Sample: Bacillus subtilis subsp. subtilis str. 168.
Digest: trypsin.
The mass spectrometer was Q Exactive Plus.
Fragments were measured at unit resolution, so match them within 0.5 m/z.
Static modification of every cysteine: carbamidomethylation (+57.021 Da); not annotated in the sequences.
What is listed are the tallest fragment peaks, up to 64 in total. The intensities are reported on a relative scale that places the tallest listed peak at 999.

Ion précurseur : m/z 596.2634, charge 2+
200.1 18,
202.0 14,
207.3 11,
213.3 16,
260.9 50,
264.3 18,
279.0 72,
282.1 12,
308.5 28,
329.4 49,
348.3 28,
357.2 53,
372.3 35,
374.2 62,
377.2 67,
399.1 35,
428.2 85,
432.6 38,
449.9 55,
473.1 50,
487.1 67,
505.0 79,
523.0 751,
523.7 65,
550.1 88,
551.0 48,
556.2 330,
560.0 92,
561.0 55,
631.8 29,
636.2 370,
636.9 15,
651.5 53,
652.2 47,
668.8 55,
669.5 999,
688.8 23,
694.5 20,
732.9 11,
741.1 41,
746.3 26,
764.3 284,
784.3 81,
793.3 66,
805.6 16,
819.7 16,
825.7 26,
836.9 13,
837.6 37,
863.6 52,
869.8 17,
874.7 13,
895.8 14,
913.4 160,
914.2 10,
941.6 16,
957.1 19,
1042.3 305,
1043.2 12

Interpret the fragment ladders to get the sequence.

Precursor record: m/z 596.2634 | charge 2+ | neutral mass 1190.512 Da.

From a start of water plus a proton (19.018), the y ions read from the C-terminal end:
y2 279.0: +260.0 = a gap (could be E + M, or F + L/I, or L/I + M(+15.99), or P + Y, in either order)
y4 523.0: +244.0 = a gap (could be D + E, or F + P, or L/I + M, or M(+15.99) + P, in either order)
y5 636.2: +113.2 = L/I
y6 764.3: +128.1 = K/Q
From the last y ion to the whole peptide (MH+): 427.2 = a gap, left open

The b series goes from the N-terminus, and its starting value is a proton (1.007):
b? 428.2: +427.2 = a gap, left open
b? 556.2: +128.0 = K/Q
b? 669.5: +113.3 = L/I
b? 784.3: +114.8 = D
b? 913.4: +129.1 = E
b? 1042.3: +128.9 = E
MH+ less water exceeds the last b ion by 131.2, corresponding to M

From these steps alone: <gap 427.2>(K/Q)LDEEM. I and L are not distinguished.

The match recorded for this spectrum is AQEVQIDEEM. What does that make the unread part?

Gap 427.2 -> AQEV (427.207)
Total: 1190.513 Da calculated, 1190.512 Da from the precursor.

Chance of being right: 99%
Ion assignments: y2 (279.0), b4 (428.2), y4-H2O (505.0), y4 (523.0), b5 (556.2), y5 (636.2), b6-NH3 (652.2), b6 (669.5), y6-H2O (746.3), y6 (764.3), b7 (784.3), b8 (913.4), b8 13C (914.2), b9 (1042.3), b9 13C (1043.2)